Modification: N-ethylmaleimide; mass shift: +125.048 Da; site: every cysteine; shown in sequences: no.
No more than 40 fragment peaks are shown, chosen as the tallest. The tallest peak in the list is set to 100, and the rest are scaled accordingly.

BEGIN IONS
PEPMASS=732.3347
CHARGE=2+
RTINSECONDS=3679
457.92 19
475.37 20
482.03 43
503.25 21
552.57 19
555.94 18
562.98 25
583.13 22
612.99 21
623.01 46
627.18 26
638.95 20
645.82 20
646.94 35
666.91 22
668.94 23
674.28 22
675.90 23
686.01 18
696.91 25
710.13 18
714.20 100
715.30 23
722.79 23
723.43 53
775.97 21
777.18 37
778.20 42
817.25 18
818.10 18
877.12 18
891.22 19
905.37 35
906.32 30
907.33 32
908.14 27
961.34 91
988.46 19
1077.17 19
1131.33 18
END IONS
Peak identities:
- y4+, 482.03
- b5+, 503.25
- y5+, 612.99
- y11++, 623.01
- p-H2O++, 723.43
- y8+, 961.34
- y10+, 1131.33
Interpretation: FANGINSFMYDGK
Conf.: 0.90
Elemental formula: C66H94N16O20S | Precursor error: -0.2 ppm | Observed mass: 1462.655 Da | Order taken from the database: F1-A2, G4-I5, N6-F8, Y10-K13

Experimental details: Protein digestion was performed with trypsin. MS/MS on Orbitrap Fusion Lumos, fragmentation by CID. Fragment m/z values are accurate only to about 0.5.